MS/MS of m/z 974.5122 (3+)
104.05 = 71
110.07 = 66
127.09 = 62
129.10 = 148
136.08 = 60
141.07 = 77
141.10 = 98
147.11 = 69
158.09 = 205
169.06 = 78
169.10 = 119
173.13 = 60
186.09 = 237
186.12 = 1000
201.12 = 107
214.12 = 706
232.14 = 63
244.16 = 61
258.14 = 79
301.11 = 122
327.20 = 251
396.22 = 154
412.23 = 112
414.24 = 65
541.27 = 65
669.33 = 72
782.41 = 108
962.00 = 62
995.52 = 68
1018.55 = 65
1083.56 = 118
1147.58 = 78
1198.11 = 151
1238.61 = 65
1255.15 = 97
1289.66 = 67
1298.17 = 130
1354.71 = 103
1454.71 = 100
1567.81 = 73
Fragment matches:
y1 147.11
y3 412.23
y4 541.27
y5 669.33
y6 782.41
y8 995.52
y12 1454.71
y13 1567.81
y16++ 962.00
y17++ 1018.55
y19++ 1147.58
y20++ 1198.11
y22++ 1298.17
b2 214.12
b3 327.20
b4 414.24
b12 1354.71
y1-H2O 129.10
y2-NH3 258.14
y22-NH3++ 1289.66
b4-H2O 396.22
a2 186.12
int(LS-CO) 173.13
int(LS) 201.12
imm(H) 110.07
Top candidate: NVLSLTEELNQLLSEKDNVLQEHQK (secure, 99%)
Modifications: none
Formula: C125H209N35O45
Error: +0.2 ppm
Cleavages seen: 15 of 24
Protein: Discs large 5, isoform A (Dlg5, Q9VKG8)
Observed mass: 2920.515 Da

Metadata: Sampled organism(s): Drosophila melanogaster. Protease for the digest: trypsin. Instrument = Q Exactive; fragmentation = HCD.